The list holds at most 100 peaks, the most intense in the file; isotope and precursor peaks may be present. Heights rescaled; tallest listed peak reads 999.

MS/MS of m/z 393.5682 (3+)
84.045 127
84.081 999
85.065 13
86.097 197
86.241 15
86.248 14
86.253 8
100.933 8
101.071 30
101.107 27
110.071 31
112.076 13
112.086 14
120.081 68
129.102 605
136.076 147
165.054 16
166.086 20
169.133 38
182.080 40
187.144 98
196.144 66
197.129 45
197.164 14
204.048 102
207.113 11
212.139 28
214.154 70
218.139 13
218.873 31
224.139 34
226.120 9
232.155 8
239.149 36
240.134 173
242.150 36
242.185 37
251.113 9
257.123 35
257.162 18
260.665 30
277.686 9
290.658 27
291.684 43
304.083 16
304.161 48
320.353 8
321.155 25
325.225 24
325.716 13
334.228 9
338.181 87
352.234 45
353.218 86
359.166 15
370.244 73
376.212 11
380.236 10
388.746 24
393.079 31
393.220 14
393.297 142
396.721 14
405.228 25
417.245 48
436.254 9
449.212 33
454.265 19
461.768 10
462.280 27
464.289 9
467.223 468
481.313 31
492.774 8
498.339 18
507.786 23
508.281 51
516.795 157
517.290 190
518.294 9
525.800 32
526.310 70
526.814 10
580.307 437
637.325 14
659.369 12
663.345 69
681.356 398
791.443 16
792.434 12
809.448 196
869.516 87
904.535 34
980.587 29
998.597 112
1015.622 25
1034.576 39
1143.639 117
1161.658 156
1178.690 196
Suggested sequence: KQIKTIERY (99%)
Elemental formula: C53H91N15O15
Monoisotopic mass: 1177.6819 Da
Precursor error: +0.7 ppm
Cleavages seen: 8 of 8
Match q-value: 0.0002
Precursor neutral mass: 1177.683 Da
Ions assigned: 84.05 -> imm(E-H2O), 84.08 -> imm(K-NH3), 86.10 -> imm(L/I), 101.07 -> imm(Q), 101.11 -> a1, 112.09 -> imm(R-NH3), 120.08 -> b2-H2O^2, 136.08 -> imm(Y), 182.08 -> y1, 214.15 -> int QI-CO, 239.15 -> b2-H2O, 240.13 -> b2-NH3, 242.15 -> int QI, 242.19 -> int IK, 257.16 -> b2, 290.66 -> y4^2, 291.68 -> b5-NH3^2, 321.16 -> y2-NH3, 338.18 -> y2, 352.23 -> b3-H2O, 353.22 -> b3-NH3, 370.24 -> b3, 405.23 -> y6^2, 449.21 -> y3-H2O, 461.77 -> y7^2, 467.22 -> y3, 481.31 -> b4-NH3, 498.34 -> b4, 516.80 -> y8-H2O^2, 517.29 -> y8-NH3^2, 525.80 -> y8^2, 580.31 -> y4, 663.35 -> y5-H2O, 681.36 -> y5, 791.44 -> y6-H2O, 809.45 -> y6, 980.59 -> b8-NH3, 1178.69 -> prec

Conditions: Sample source (organism): Homo sapiens. Experimental condition: extract: MHC class I immunoprecipitated peptides. There was no protease digestion in this experiment. Mass spectrometer: orbitrap.